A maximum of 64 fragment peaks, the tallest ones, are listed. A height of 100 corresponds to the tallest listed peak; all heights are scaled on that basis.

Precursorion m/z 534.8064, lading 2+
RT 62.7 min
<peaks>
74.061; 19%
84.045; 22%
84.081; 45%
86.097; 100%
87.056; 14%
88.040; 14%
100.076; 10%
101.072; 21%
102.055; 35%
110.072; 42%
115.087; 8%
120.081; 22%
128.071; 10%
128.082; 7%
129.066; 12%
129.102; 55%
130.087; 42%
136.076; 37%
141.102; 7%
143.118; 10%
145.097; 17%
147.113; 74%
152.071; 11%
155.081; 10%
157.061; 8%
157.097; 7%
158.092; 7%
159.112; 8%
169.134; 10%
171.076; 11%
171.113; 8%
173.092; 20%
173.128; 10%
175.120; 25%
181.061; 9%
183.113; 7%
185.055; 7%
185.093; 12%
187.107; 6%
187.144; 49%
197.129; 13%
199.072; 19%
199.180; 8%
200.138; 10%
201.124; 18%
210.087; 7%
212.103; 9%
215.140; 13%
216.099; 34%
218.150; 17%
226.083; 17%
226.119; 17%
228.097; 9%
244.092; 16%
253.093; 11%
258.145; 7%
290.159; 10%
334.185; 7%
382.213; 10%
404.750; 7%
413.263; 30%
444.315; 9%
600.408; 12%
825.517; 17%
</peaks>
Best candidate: NEPQGVLLAK (prob. 98%)
PTMs: none
Elemental formula: C47H81N13O15
Precursor mass error: +0.7 ppm
Protein match: MTOR-associated protein MEAK7 (eak-7, Q21342)
Residues: 63-72
Species: Caenorhabditis elegans
Precursor neutral mass: 1067.598 Da
Peak labels: {"84.045": "imm. E-H2O", "84.081": "imm. K-NH3", "86.097": "imm. L/I", "87.056": "a1", "101.072": "imm. Q", "102.055": "imm. E", "129.102": "y1-H2O", "130.087": "y1-NH3", "147.113": "y1", "200.138": "y2-H2O", "201.124": "y2-NH3", "216.099": "a2", "218.150": "y2", "226.083": "b2-H2O", "244.092": "b2", "404.750": "y8-NH3²⁺", "413.263": "y8²⁺", "444.315": "y4", "600.408": "y6", "825.517": "y8"}

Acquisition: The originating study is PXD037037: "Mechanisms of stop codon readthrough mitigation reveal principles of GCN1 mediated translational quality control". Organisms in this study: Caenorhabditis elegans and Homo sapiens. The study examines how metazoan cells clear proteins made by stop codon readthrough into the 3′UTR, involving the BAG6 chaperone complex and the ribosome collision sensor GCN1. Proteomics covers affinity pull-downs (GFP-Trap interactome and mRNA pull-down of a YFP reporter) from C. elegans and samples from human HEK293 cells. The protein sample was treated with trypsin for digestion. For these measurements the instrument was Q Exactive HF and fragmentation was done by HCD.